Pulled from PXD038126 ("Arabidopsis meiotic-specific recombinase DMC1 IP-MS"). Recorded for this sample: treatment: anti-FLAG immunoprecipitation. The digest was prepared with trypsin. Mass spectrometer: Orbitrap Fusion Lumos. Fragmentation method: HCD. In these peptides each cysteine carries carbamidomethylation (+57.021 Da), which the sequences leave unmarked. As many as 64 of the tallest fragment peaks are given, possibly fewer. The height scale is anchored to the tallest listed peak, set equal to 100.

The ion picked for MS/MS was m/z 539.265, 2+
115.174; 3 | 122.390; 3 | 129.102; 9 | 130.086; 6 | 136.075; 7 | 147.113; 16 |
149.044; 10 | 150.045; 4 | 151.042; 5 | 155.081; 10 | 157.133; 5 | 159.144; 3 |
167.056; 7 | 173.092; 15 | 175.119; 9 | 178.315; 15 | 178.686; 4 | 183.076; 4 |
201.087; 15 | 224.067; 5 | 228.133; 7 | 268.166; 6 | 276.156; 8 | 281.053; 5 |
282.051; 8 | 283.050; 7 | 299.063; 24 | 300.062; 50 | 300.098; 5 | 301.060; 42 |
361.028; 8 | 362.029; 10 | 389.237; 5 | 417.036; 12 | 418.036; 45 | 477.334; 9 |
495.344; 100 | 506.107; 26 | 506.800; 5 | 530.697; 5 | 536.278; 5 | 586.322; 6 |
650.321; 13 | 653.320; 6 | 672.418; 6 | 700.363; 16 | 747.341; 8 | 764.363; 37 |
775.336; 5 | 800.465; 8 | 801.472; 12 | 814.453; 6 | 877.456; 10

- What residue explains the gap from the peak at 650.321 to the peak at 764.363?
  The gap comes to 114.042. The residue that fits is asparagine (N), residue mass 114.043.

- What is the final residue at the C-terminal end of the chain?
  K (lysine).

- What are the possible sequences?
  EAINNM[Oxidation]IEK
Conf.: high
Other possibilities: none

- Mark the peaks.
  147.113 -> y1, 276.156 -> y2, 389.237 -> y3, 536.278 -> y4, 650.321 -> y5, 764.363 -> y6, 877.456 -> y7, 201.087 -> b2, 129.102 -> y1-H2O, 130.086 -> y1-NH3, 586.322 -> y5-CH4SO, 700.363 -> y6-CH4SO, 747.341 -> y6-NH3, 183.076 -> b2-H2O, 173.092 -> a2

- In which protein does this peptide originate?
  Very-long-chain aldehyde decarbonylase CER1 (CER1, F4HVY0), residues 379 to 387 (not unique: other genes encoding it, 4).

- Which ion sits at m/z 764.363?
  m/z 764.363 is due to y6, that is, the last 6 residues (NNMIEK), charge 1+.

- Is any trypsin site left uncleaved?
  It has none.

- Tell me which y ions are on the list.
  y1, y2, y3, y4, y5, y6 and y7.